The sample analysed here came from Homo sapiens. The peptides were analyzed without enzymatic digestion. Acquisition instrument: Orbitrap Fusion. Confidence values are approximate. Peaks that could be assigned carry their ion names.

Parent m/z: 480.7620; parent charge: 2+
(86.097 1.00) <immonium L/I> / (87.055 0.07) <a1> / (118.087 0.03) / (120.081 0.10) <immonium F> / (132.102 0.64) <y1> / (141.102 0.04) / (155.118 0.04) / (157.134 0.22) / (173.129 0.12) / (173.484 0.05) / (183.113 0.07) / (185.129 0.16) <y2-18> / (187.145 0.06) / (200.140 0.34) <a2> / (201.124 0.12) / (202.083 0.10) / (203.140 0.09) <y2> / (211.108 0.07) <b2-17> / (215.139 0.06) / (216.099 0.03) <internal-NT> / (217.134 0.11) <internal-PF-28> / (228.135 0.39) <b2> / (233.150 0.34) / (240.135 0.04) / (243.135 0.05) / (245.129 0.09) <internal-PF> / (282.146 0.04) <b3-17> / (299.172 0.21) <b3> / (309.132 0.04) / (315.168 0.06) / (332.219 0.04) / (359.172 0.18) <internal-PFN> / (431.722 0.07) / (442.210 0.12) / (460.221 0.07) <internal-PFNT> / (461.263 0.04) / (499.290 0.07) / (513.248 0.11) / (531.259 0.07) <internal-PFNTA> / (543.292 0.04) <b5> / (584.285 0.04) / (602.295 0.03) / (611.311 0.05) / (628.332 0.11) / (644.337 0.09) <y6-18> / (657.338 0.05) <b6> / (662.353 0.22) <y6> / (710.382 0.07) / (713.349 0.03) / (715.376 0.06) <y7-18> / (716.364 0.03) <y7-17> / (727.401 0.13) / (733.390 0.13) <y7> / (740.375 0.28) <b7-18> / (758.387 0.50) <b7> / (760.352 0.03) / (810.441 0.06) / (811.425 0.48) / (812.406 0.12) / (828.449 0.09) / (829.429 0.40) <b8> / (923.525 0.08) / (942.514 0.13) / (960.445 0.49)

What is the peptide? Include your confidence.
NLAPFNTAL
ID confidence: 0.99

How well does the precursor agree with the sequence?
Calculated m/z: 480.7611; error: +1.9 ppm.